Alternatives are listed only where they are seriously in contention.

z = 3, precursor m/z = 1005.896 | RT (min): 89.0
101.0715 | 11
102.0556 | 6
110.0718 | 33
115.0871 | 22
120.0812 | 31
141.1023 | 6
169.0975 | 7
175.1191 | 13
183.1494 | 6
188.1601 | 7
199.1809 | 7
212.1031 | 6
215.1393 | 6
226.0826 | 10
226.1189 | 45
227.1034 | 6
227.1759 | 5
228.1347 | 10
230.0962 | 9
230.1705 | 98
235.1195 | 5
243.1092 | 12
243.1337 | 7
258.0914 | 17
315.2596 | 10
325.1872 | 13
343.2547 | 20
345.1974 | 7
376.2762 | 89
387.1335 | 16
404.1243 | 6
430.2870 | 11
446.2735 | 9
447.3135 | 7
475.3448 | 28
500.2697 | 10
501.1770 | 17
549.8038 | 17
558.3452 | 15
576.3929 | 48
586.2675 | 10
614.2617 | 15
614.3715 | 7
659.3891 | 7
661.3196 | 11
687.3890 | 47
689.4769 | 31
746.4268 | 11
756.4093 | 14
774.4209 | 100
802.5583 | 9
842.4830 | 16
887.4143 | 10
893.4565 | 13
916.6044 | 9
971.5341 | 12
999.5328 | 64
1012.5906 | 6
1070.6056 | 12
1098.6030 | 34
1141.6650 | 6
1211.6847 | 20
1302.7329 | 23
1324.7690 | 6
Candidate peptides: {"[+229.1629]-LSQESPQVLLNQFPC[+57.0215]ENLLTVK[+229.1629]": 0.99}
Molecular formula: C129[13C]8H225N31[15N]2O40S | Calculated monoisotopic mass: 3014.6516 Da | Share of listed intensity explained: 79% | Bonds covered: 16 of 21 | Protein: Tubulin--tyrosine ligase-like protein 12 (Ttll12, Q3UDE2) | Residues: 342-363 | Organism: Mus musculus | Precursor neutral mass: 3014.666 Da | Stretches of unproven order: P6-Q7, N11-F13, P14-E16
Explained peaks: Imm-Q (101.0715); Imm-E (102.0556); Imm-F (120.0812); LL-CO internal (199.1809); LT internal (215.1393); PQ internal (226.1189); LL internal (227.1759); QV internal (228.1347); PC[+57.0215]-CO internal (230.0962); tag ion (230.1705); NQ internal (243.1092); PC[+57.0215] internal (258.0914); a1+ (315.2596); PQV internal (325.1872); b1+ (343.2547); y1+ (376.2762); PC[+57.0215]E internal (387.1335); C[+57.0215]EN internal (404.1243); b2+ (430.2870); y2+ (475.3448); PC[+57.0215]EN internal (501.1770); b3+ (558.3452); y3+ (576.3929); PC[+57.0215]ENL internal (614.2617); a4+ (659.3891); b4+ (687.3890); y4+ (689.4769); a5+ (746.4268); b5-H2O+ (756.4093); b5+ (774.4209); y5+ (802.5583); y6+ (916.6044); a7+ (971.5341); b7+ (999.5328); a8+ (1070.6056); b8+ (1098.6030); b9+ (1211.6847); y9+ (1302.7329); b10+ (1324.7690)

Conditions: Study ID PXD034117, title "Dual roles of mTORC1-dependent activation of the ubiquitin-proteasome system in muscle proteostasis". Organism: Mus musculus. Sample details: material: skeletal muscle. Peptides were produced with trypsin as the protease. Instrument: Q Exactive HF.